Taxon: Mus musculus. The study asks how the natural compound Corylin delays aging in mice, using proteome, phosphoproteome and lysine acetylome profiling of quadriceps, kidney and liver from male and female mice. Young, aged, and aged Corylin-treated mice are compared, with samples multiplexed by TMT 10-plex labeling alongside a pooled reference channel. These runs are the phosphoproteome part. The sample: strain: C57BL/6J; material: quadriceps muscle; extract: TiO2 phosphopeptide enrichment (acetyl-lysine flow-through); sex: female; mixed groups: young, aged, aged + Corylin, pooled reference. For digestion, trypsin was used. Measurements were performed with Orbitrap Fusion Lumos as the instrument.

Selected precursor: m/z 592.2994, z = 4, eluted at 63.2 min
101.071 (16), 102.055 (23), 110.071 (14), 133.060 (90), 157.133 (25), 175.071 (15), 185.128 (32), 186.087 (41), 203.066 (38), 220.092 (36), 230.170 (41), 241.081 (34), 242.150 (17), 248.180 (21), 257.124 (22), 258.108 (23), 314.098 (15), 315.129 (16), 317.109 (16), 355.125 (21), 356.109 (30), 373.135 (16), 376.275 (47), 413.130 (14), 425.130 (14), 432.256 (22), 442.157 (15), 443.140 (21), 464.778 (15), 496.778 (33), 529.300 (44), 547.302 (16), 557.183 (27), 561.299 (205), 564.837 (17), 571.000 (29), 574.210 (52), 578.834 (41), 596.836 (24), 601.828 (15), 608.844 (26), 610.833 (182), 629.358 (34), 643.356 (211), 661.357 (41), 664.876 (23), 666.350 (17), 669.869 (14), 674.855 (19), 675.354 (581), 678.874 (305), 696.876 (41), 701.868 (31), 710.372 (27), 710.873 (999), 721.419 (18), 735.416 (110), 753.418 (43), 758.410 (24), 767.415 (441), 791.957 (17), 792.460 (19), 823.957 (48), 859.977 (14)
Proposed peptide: (tmt)-M(ox)K(tmt)EEEVEALLAGQEDSN
Confidence in the match: 99%
Molecular formula: C93[13C]8H166N22[15N]2O38S | Theoretical neutral mass: 2365.1725 Da | Precursor error: -1.7 ppm | Intensity explained: 69% | Bonds covered: 10 of 16 | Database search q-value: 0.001 | Residues the ladder does not order: M1-E3, A11-D15
Peak annotations: Imm-Q (101.071) | Imm-E (102.055) | y1 (133.060) | int AL-CO (157.133) | int AL (185.128) | int GQ (186.087) | y2-NH3 (203.066) | y2 (220.092) | tag ion (230.170) | int LAG (242.150) | int AGQ (257.124) | int QE (258.108) | int GQE (315.129) | y3-H2O (317.109) | int QED-H2O (355.125) | int QED (373.135) | b3++ (432.256) | b4++ (496.778) | b5++ (561.299) | y5-H2O (574.210) | b6-H2O++ (601.828) | b6++ (610.833) | b7-H2O++ (666.350) | b7++ (675.354) | b8-H2O++ (701.868) | b8++ (710.873) | b9-H2O++ (758.410) | b9++ (767.415) | b10++ (823.957)